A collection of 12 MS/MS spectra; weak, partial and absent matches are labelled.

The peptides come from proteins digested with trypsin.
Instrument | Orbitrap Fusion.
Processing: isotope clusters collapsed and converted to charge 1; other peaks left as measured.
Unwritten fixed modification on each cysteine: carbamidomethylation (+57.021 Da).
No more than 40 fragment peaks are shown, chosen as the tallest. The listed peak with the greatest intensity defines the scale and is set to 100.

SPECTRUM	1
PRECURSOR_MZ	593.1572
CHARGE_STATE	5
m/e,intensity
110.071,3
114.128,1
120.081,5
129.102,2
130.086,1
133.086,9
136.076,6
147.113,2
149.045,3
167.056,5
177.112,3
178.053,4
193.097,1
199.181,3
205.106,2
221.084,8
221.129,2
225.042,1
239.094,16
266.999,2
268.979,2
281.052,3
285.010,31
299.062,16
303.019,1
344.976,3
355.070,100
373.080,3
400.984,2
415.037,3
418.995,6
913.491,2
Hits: unknown

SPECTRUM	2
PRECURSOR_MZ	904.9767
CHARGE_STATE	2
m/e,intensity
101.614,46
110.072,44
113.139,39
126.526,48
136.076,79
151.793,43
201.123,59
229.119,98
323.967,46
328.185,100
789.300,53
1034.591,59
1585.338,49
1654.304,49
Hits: {"DIVMTQSPTFLAVTASK": "60%"}
Fragment matches: a2 at 201.123 | b2 at 229.119 | b3 at 328.185 | y10 at 1034.591

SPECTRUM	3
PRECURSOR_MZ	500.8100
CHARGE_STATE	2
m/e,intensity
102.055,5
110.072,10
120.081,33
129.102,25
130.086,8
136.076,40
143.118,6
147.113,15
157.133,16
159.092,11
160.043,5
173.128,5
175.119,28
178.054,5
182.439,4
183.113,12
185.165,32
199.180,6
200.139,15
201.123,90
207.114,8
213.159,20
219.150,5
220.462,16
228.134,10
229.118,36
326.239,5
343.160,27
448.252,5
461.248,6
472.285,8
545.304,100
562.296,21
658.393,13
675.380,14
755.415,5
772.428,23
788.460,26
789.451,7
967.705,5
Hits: {"LVIITATNR": "85%"}
Fragment matches: y1 at 175.119 | a2 at 185.165 | b2 at 213.159 | b3 at 326.239 | y4 at 461.248 | y5 at 562.296 | y6 at 675.380 | y7 at 788.460

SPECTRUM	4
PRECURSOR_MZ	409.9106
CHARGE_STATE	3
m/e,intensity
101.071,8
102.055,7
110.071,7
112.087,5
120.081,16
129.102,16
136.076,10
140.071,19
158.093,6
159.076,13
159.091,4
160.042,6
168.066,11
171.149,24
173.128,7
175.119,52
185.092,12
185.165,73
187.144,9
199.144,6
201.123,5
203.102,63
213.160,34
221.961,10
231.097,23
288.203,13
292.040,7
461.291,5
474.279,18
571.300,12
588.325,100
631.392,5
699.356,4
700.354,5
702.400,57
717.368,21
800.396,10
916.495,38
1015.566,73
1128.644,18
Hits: {"VLVVDGGGSLRR": "75%"}
Fragment matches: Imm-R-NH3 at 112.087 | y1-NH3 at 158.093 | internal VV-CO at 171.149 | internal SL-CO at 173.128 | y1 at 175.119 | a2 at 185.165 | internal VV at 199.144 | internal SL at 201.123 | b2 at 213.160 | y7 at 702.400 | y8-NH3 at 800.396 | y9 at 916.495 | y10 at 1015.566 | y11 at 1128.644

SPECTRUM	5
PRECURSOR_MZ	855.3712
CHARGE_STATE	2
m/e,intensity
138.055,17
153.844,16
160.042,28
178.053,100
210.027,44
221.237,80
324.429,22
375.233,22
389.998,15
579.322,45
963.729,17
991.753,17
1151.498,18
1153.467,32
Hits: {"ITNNNGDDDGDGFVTR": "60%"}
Fragment matches: y3 at 375.233 | y5 at 579.322 | y11 at 1153.467

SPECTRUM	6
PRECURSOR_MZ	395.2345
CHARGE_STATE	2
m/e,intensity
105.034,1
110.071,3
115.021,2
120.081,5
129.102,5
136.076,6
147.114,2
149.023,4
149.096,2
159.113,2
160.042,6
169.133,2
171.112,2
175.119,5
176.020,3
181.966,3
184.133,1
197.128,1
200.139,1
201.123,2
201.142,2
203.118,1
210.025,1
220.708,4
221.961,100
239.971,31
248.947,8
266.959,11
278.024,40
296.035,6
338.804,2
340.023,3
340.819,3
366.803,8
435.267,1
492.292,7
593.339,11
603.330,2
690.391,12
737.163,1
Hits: {"VPTGFLR": "85%"}
Fragment matches: Imm-F at 120.081 | a2 at 169.133 | y1 at 175.119 | b2 at 197.128 | y3 at 435.267 | y4 at 492.292 | y5 at 593.339 | y6 at 690.391

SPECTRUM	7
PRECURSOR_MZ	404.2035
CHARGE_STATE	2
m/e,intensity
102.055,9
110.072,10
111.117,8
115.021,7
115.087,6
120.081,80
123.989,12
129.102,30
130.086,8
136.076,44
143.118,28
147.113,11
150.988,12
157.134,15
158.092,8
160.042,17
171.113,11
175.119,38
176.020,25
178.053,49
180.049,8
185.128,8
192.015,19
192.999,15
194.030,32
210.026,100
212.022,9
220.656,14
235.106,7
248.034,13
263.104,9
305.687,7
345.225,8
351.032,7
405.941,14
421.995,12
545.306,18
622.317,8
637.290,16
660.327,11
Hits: {"FDAEAVR": "60%"}
Fragment matches: Imm-E at 102.055 | Imm-F at 120.081 | y1-NH3 at 158.092 | y1 at 175.119 | a2 at 235.106 | b2 at 263.104 | y3 at 345.225 | y5 at 545.306 | y6 at 660.327

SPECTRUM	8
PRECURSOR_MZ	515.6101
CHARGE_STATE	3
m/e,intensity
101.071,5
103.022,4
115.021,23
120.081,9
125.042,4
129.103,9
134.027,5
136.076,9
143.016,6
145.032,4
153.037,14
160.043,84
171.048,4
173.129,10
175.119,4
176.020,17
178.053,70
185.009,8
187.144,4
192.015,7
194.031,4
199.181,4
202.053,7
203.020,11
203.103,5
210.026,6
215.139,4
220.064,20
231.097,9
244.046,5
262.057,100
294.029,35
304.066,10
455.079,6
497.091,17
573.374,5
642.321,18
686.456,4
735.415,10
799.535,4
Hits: {"RLEENPANYLLGR": "60%"}
Fragment matches: Imm-Y at 136.076 | y1 at 175.119 | b5 at 642.321 | y6 at 735.415

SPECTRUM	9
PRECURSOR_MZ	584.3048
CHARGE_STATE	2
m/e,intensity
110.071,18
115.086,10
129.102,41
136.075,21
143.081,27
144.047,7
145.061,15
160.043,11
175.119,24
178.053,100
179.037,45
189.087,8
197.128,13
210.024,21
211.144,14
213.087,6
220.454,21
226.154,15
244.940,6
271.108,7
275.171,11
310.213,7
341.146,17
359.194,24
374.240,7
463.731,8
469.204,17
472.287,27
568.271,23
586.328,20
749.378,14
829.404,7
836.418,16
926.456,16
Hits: {"AAVPDQQVPKD": "85%"}
Fragment matches: a2 at 115.086 | b2 at 143.081 | y3 at 359.194 | y8 2+ at 463.731 | y7 at 829.404 | y8 at 926.456

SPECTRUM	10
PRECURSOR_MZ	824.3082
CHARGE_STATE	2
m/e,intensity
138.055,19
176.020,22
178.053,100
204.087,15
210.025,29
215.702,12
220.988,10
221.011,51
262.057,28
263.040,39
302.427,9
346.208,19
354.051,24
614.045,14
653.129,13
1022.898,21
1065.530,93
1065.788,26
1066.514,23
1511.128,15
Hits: unassigned

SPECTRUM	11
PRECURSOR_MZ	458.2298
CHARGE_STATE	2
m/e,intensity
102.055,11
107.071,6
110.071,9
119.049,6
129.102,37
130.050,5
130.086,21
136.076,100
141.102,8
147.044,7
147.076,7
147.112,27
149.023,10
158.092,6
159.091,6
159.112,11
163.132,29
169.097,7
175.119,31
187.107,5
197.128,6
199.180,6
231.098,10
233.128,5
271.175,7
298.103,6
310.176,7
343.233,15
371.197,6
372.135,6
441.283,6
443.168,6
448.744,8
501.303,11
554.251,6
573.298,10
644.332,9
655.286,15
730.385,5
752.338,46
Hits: no confident match

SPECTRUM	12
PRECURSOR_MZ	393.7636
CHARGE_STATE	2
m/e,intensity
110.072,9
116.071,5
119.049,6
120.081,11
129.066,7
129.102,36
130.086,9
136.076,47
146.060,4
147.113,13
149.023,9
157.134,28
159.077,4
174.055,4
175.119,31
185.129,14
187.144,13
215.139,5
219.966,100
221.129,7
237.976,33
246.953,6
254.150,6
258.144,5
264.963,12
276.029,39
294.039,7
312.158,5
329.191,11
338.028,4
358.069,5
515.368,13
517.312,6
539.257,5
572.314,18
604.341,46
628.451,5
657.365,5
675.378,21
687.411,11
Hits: unknown